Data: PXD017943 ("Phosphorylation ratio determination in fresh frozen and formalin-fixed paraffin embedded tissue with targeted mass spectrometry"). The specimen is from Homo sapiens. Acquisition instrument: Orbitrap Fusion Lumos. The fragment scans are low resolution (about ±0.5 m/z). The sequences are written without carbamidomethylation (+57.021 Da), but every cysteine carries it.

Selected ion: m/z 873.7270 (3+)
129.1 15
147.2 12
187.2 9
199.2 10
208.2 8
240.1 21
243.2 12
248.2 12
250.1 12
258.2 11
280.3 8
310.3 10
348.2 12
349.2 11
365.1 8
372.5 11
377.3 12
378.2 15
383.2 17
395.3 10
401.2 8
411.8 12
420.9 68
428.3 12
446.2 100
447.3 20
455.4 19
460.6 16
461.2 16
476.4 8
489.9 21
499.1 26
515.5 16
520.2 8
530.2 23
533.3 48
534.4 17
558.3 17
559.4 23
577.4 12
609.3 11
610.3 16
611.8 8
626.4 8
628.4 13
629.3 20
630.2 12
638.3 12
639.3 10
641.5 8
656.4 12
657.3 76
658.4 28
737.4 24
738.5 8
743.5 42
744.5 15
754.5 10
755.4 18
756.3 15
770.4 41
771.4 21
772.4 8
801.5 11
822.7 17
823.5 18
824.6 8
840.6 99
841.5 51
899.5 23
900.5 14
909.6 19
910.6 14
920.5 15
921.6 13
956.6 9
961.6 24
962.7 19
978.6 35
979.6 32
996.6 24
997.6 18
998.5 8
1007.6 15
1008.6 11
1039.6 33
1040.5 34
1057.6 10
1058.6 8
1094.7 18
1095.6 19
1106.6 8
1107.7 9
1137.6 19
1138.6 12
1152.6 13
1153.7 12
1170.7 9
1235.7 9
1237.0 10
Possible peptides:
  T[Phospho]PS[Phospho]PLVLEGTIEQSS[Phospho]PPLSPTTK | 0.90
Mods: phosphorylation on T1, phosphorylation on S3 and phosphorylation on S15; Formula: C105H178N25O46P3; Monoisotopic mass: 2618.1571 Da; Precursor error: +0.8 ppm; Protein: Lymphocyte-specific protein 1 (LSP1, P33241); Protein positions: 175-197; Residues whose order the peaks leave open: T1-V6, L7-E12, P17-L18, P20-T21
Peak labels:
| m/z | ion |
|---|---|
| 147.2 | y1 |
| 248.2 | y2 |
| 348.2 | b3-H3PO4 |
| 420.9 | y8++ |
| 446.2 | y4 |
| 447.3 | y4 13C |
| 533.3 | y5 |
| 534.4 | y5 13C |
| 558.3 | b5-H3PO4 |
| 611.8 | y11++ |
| 657.3 | b6-H3PO4 |
| 658.4 | b6-H3PO4 13C |
| 737.4 | b6-H2O |
| 738.5 | b6-H2O 13C |
| 743.5 | y7 |
| 744.5 | y7 13C |
| 755.4 | b6 |
| 770.4 | b7-H3PO4 |
| 771.4 | b7-H3PO4 13C |
| 823.5 | y8-NH3 |
| 824.6 | y8-NH3 13C |
| 840.6 | y8 |
| 899.5 | b8-H3PO4 |
| 900.5 | b8-H3PO4 13C |
| 909.6 | y9-H3PO4 |
| 978.6 | b17-H2O++ |
| 996.6 | y10-H3PO4 |
| 1007.6 | y9 |
| 1008.6 | y9 13C |
| 1057.6 | b10-H3PO4 |
| 1058.6 | b10-H3PO4 13C |
| 1094.7 | y10 |
| 1137.6 | b21-H3PO4++ or b10-H2O |